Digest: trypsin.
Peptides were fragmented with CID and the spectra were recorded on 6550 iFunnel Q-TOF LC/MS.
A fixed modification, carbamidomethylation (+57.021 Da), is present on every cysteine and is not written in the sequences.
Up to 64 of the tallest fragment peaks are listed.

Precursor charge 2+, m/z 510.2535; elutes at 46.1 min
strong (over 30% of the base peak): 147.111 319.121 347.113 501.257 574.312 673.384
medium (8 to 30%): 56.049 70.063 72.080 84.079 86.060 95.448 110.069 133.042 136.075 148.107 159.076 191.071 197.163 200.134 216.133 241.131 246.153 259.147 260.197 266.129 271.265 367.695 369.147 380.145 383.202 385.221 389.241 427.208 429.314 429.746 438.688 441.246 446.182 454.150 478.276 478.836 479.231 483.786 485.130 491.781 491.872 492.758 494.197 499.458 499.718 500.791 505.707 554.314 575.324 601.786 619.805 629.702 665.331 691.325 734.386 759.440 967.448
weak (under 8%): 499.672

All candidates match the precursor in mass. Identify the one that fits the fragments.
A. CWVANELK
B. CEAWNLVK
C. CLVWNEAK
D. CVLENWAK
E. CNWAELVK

CWVANELK, labeled A. Totals of matched b and y ions: 7 for A, 1 for B, 1 for C, 1 for D and 1 for E.

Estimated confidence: 0.95
Annotated peaks:
| m/z | ion |
|---|---|
| 72.08 | immonium V |
| 84.08 | immonium K-17 |
| 133.04 | a1 |
| 147.11 | y1 |
| 260.20 | y2 |
| 319.12 | a2 |
| 347.11 | b2 |
| 389.24 | y3 |
| 446.18 | b3 |
| 501.26 | precursor-18(2+) |
| 574.31 | y5 |
| 673.38 | y6 |